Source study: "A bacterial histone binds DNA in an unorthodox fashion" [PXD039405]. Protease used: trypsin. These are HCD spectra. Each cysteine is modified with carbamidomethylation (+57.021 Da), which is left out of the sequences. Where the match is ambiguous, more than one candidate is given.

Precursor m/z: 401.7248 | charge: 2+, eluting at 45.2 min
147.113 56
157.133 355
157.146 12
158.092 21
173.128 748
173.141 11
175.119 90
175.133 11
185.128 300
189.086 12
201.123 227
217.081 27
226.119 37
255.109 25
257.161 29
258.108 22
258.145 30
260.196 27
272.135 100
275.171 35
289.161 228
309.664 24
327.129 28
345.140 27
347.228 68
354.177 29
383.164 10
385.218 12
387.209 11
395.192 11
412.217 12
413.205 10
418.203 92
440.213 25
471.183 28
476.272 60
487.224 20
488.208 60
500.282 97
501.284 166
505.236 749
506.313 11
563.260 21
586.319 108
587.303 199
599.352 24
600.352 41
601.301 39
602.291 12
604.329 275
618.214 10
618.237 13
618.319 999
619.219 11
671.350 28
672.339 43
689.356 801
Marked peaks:
mz,ion
175.119,y1
289.161,y2
418.203,y3
505.236,y4
618.319,y5
309.664,y5^2
689.356,y6
185.128,b2
158.092,y1-NH3
272.135,y2-NH3
487.224,y4-H2O
488.208,y4-NH3
671.350,y6-H2O
157.133,a2
173.128,int IS-CO
189.086,int SE-CO
201.123,int IS
217.081,int SE
Possible sequences:
#1 IAISENR, secure
Mods: none
Elemental formula: C33H59N11O12
Calculated monoisotopic mass: 801.4345 Da
Explained intensity: 74%
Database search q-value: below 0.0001
From protein: Ribonuclease Y 1 (rny1, Q6MNQ3)
Protein positions: 120-126
Species: Bdellovibrio bacteriovorus
Measured neutral mass: 801.435 Da
Residues the ladder does not order: none